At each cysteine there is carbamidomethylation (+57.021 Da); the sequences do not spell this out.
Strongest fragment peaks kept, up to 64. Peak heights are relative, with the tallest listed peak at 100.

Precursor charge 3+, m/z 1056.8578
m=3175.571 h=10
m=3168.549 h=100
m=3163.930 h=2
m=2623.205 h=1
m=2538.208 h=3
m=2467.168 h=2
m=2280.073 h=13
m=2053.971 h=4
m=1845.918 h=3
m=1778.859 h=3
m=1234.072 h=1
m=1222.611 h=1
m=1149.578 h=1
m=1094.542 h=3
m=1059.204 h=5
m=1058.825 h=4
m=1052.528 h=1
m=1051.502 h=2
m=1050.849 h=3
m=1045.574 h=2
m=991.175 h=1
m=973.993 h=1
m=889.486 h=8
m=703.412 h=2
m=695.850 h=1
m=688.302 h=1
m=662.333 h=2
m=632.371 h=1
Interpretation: VAAVETEHGSIQTPCVVNCAGVWASK[hydroxyisobutyryl]VGR (prob. 0.35); or another sequence or form (prob. 0.65)
Observed mass: 3167.552 Da
Annotation:
632.371  y(5)
662.333  b(13)²⁺
695.850  y(12)²⁺
703.412  y(6)
889.486  y(7)
973.993  y(17)²⁺
1045.574  y(9)
1050.849  precursor-H2O³⁺
1094.542  b(11)
1222.611  b(12)
1778.859  b(17)
1845.918  y(16)
2280.073  b(22)
3168.549  precursor

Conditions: Origin (species): Mus musculus. enzyme=trypsin. The spectra were recorded on timsTOF Pro. Charge deconvolution was applied to those fragments whose charge was readable.